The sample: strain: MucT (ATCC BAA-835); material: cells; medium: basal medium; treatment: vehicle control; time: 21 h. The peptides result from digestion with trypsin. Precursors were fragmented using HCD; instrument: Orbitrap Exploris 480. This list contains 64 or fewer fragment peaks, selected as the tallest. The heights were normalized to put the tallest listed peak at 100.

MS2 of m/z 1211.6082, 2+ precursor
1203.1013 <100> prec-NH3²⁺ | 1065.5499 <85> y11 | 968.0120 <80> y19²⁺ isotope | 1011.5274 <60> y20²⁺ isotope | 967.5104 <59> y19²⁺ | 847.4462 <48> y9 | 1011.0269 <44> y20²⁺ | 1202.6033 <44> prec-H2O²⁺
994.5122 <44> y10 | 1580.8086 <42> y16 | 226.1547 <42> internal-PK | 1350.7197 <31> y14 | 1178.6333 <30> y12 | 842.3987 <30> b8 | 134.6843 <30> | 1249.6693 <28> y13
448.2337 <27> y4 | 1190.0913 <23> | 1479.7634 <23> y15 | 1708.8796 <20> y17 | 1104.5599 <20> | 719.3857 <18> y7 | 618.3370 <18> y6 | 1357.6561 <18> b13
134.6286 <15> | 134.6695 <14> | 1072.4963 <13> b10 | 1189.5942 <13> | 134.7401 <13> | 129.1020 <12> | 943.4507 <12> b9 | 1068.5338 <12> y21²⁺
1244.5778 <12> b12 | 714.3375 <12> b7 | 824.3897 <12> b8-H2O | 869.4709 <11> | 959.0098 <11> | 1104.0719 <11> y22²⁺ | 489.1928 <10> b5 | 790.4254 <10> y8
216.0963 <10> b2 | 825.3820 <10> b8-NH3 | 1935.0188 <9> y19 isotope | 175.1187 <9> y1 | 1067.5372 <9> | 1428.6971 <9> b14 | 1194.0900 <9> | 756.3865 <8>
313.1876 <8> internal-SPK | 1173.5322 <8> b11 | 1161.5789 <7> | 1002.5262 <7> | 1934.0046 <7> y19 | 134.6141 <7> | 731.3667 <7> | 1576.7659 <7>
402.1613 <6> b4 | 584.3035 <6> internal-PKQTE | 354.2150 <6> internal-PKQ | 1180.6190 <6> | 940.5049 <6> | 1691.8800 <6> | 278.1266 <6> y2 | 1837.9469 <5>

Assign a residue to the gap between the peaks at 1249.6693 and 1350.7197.
A residue mass of 101.0477, that of threonine (T), matches the observed gap of 101.0504.

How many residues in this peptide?
Length: 24 residues.

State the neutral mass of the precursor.
In daltons, 2421.202, from (m/z − 1.00728) × 2.

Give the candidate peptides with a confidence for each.
TNADSPKQTETAIAFGATGIGLCR - confident

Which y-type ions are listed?
y1, y2, y4, y6, y7, y8, y9, y10, y11, y12, y13, y14, y15, y16, y17, y19, y20, y21 and y22.

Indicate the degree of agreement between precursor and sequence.
The error is +2.5 ppm, given a calculated m/z of 1211.6052.

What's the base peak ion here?
m/z 1203.1013 corresponds to prec-NH3²⁺, i.e. the whole peptide after loss of ammonia.